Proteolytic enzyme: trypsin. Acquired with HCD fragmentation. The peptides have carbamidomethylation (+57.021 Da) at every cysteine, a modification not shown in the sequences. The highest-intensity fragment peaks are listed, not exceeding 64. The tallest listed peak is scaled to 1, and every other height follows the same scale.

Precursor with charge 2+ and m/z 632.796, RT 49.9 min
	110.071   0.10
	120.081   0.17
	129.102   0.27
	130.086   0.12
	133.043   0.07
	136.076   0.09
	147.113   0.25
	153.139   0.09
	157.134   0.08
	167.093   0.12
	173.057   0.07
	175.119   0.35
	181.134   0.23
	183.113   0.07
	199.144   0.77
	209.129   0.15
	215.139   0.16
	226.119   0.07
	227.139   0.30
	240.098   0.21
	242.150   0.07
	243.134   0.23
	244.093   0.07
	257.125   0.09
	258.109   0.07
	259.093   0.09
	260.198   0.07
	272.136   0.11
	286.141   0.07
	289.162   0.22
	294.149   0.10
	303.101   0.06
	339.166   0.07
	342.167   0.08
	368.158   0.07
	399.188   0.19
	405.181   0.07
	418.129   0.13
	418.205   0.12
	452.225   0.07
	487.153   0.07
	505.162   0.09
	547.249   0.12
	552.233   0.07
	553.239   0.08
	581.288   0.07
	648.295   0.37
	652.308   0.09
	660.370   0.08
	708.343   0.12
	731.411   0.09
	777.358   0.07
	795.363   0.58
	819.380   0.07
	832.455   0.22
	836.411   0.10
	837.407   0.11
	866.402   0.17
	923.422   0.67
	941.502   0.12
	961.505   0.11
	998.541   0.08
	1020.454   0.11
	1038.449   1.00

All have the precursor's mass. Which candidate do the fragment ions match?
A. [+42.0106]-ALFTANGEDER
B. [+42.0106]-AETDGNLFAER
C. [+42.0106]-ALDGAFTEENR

Option C. Totals of matched b and y ions: 3 for A, 1 for B and 12 for C.

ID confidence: 0.99
Identified fragments:
ion	m/z
y9	1038.449
a2	199.144
y8	923.422
y6	795.363
y5	648.295
y1	175.119
b2	227.139
y2	289.162
b4	399.188
F immonium	120.081
y7	866.402
b2-H2O	209.129
y3	418.205
y4	547.249
y2-NH3	272.136
internal EE	259.093
b3	342.167
internal EN	244.093
internal LDG	286.141
y6-H2O	777.358
internal DG	173.057